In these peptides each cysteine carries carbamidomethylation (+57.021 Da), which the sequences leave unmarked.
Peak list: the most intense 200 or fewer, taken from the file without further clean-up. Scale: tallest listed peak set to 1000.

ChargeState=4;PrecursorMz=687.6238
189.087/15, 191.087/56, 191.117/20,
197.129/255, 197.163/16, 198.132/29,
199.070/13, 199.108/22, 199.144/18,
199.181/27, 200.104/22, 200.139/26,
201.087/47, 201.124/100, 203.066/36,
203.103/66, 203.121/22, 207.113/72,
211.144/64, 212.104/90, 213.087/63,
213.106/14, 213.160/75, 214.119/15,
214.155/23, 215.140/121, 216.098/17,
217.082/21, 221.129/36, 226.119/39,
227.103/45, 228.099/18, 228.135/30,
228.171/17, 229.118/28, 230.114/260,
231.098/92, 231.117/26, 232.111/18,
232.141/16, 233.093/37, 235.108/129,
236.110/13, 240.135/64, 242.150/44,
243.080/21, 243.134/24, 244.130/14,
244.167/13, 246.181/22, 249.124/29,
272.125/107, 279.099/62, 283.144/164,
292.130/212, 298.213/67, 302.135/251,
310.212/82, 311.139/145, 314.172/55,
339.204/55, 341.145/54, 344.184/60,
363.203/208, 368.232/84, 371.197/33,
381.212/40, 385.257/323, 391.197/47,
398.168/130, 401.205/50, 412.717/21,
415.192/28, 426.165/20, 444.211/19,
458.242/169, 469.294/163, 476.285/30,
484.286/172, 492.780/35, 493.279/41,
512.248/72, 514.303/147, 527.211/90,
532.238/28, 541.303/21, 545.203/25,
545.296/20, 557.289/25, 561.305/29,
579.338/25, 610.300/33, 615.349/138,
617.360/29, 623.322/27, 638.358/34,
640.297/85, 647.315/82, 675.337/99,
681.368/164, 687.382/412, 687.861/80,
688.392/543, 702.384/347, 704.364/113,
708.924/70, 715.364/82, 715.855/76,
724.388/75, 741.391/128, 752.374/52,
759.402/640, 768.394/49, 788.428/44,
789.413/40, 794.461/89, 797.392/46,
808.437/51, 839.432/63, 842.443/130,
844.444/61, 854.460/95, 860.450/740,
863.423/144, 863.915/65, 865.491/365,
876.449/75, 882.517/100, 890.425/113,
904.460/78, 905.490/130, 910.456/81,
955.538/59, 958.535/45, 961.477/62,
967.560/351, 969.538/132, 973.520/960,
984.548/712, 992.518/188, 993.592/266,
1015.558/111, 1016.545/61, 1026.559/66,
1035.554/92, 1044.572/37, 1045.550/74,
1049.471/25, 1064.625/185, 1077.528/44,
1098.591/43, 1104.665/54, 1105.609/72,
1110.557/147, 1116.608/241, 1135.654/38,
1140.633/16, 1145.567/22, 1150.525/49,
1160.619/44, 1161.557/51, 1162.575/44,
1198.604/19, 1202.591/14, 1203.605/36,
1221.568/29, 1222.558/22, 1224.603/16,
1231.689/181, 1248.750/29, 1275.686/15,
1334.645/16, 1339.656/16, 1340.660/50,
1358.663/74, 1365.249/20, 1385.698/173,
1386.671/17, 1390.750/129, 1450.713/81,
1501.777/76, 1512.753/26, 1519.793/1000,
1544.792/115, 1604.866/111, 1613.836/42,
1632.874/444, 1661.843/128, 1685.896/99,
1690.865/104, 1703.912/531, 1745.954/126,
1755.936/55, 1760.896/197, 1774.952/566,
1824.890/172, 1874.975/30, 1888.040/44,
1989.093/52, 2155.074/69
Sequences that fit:
#1 GLAARPDLAKPNADELAALTGSTEPLR	almost certain, 99%
Calculated mass: 2746.4614 Da; Intensity explained: 41%; Taxon: Streptomyces rimosus
Interpreted peaks: int. ST (189.087) | int. LT-18 (197.129) | int. LT-18 isotope (198.132) | int. EP-28 (199.108) | int. AK (200.139) | int. DL-28 (201.124) | int. TE-28 (203.103) | int. PL (211.144) | int. PN (212.104) | int. PD (213.087) | int. PN isotope (213.106) | a3 (214.155) | int. LT (215.140) | int. EP (227.103) | int. DL (229.118) | int. TE (231.098) | b3 (242.150) | int. EL (243.134) | int. PNA (283.144) | int. ELA (314.172) | y3-17 (368.232) | y7-18^2+ (371.197) | y3 (385.257) | int. PNAD (398.168) | b5 (469.294) | y4 (514.303) | int. PNADE (527.211) | y5 (615.349) | b13^2+ (638.358) | int. PNADEL (640.297) | b7 (681.368) | y6 (702.384) | y7-18 (741.391) | y7 (759.402) | b8 (794.461) | b16-17^2+ (808.437) | y8-18 (842.443) | y8 (860.450) | b9 (865.491) | y9-18 (955.538) | b10 (993.592) | y10-18 (1026.559) | y10 (1044.572) | y11-17 (1098.591) | b14 (1390.750) | b15-18 (1501.777) | b15 (1519.793) | b16 (1632.874) | b17-18 (1685.896) | b17 (1703.912) | b18 (1774.952) | b19 (1888.040) | b20 (1989.093)

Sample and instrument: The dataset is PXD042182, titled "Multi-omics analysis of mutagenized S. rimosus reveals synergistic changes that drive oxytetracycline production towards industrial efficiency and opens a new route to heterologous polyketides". The sample comes from Streptomyces rimosus subsp. rimosus. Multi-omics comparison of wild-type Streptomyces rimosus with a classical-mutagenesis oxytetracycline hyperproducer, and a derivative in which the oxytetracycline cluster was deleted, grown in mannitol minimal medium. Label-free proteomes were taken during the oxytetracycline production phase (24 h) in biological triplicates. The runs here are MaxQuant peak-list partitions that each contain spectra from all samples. Sample conditions: material: cells. The sample was digested using trypsin. Instrument used: Q Exactive HF. The software merged each recognised isotope cluster into one peak at charge 1.